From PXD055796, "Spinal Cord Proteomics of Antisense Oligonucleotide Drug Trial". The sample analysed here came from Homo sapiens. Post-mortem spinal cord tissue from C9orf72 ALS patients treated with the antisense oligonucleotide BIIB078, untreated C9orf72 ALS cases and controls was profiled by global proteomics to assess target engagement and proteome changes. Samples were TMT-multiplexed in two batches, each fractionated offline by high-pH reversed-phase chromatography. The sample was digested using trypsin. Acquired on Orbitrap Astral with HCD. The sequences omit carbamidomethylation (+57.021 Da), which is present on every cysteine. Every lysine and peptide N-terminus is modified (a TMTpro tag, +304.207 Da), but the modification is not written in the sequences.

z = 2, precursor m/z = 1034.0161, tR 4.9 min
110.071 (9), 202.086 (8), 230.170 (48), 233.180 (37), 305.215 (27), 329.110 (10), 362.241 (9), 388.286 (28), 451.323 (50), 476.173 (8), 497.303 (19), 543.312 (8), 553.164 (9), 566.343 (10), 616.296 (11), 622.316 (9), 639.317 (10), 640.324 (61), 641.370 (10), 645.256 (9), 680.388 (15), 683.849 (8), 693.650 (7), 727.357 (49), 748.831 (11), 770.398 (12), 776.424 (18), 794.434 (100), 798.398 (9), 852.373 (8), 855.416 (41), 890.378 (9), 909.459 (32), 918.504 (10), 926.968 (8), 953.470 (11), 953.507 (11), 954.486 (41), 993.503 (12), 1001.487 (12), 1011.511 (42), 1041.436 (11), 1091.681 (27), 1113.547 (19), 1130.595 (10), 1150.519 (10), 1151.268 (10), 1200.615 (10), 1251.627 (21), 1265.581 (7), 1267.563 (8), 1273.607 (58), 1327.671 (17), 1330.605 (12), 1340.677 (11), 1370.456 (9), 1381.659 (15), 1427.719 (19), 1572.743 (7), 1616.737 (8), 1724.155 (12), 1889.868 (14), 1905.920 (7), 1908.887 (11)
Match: GYDSAGVGFDGGNDK
Estimated confidence: 99%
Next best: none found
Monoisotopic mass: 2066.0202 Da; Mass error: -1.2 ppm; Source protein: Glutamine--fructose-6-phosphate aminotransferase [isomerizing] 1 (GFPT1, Q06210); Protein positions: 34-48; Species: Homo sapiens; Precursor neutral mass: 2066.018 Da; Order not shown by the fragments: Y2-D3
Interpreted peaks: [(794.434, "y5"), (640.324, "b3"), (1273.607, "b10"), (451.323, "y1"), (727.357, "b4"), (1011.511, "b8"), (855.416, "b6"), (954.486, "b7"), (909.459, "y6"), (305.215, "intact tag"), (1251.627, "y10-H2O"), (1427.719, "y12"), (497.303, "a2"), (1113.547, "y8"), (776.424, "y5-H2O"), (680.388, "y3"), (993.503, "b8-H2O"), (1330.605, "b11"), (770.398, "a5"), (1340.677, "y11"), (566.343, "y2"), (798.398, "b5"), (362.241, "b1"), (622.316, "b3-H2O"), (1616.737, "b14")]